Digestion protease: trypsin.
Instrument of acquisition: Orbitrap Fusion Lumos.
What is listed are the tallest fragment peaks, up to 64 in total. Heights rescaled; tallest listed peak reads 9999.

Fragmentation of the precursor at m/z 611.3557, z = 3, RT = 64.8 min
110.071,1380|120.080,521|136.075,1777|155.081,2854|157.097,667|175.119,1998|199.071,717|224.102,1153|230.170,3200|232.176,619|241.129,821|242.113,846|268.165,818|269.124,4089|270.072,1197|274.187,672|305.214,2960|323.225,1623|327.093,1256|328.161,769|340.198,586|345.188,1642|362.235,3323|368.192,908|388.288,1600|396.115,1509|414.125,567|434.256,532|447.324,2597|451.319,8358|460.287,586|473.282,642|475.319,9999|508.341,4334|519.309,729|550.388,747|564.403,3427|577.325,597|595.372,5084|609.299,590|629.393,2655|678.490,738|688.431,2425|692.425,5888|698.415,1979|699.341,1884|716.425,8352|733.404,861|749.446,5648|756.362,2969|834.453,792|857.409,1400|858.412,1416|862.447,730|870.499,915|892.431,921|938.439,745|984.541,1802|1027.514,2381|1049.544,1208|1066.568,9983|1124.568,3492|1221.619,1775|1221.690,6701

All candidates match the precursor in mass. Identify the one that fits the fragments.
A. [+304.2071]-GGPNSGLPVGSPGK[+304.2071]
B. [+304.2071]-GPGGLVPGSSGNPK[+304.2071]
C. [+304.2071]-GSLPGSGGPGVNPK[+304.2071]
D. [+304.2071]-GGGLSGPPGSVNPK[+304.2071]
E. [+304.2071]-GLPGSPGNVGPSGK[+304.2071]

E: [+304.2071]-GLPGSPGNVGPSGK[+304.2071].

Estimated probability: 0.99
Matched peaks: y1 at 451.32, y2 at 508.34, y3 at 595.37, y4 at 692.43, y5 at 749.45, b1 at 362.24, b2 at 475.32, b4 at 629.39, b5 at 716.43, b7 at 870.50, b8 at 984.54, b5-H2O at 698.42, a2 at 447.32, a5 at 688.43, int(PG) at 155.08, int(VG) at 157.10, int(PGS-H2O) at 224.10, int(PGS) at 242.11, int(LPG) at 268.17, int(PGN) at 269.12, int(GNVG) at 328.16, int(PGNV) at 368.19, whole tag at 305.21